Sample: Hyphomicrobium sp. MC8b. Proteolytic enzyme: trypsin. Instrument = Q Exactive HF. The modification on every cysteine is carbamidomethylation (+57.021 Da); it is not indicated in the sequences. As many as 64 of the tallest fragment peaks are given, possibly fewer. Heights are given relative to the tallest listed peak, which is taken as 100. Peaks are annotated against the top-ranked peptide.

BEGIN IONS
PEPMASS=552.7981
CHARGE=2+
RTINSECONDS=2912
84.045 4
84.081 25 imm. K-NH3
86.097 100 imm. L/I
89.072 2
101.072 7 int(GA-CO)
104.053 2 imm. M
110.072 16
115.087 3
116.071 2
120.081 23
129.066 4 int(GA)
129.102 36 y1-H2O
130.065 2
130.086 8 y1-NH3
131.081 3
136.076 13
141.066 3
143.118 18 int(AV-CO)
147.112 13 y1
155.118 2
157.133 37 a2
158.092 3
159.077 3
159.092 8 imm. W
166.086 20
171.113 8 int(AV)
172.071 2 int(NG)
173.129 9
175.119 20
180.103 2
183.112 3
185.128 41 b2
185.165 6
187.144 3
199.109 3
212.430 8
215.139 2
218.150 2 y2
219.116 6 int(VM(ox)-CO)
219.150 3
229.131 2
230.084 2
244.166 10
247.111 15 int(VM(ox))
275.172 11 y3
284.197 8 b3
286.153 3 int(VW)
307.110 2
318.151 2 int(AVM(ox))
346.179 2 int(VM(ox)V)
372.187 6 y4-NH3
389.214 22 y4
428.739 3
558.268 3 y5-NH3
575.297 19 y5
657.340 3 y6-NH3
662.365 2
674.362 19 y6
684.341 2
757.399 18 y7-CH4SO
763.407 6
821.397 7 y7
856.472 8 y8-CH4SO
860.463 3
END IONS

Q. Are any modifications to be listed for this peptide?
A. Yep: oxidation on M4.

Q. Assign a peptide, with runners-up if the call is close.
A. LAVM(ox)VWNGAK
How sure: confident, 99%
Lower-ranked matches: none in contention

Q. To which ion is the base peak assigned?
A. The signal at m/z 86.097 is annotated imm. L/I: the immonium ion of leucine or isoleucine.

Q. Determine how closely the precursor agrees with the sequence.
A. Using the theoretical m/z of 552.7972, one obtains an error of +1.7 ppm.

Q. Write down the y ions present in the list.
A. y1, y2, y3, y4, y5, y6 and y7.

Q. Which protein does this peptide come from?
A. Probable cytosol aminopeptidase (pepA, A0A1I7NWD3, Hyphomicrobium facile), residues 249 to 258; the same sequence is also encoded elsewhere (other genes: 1).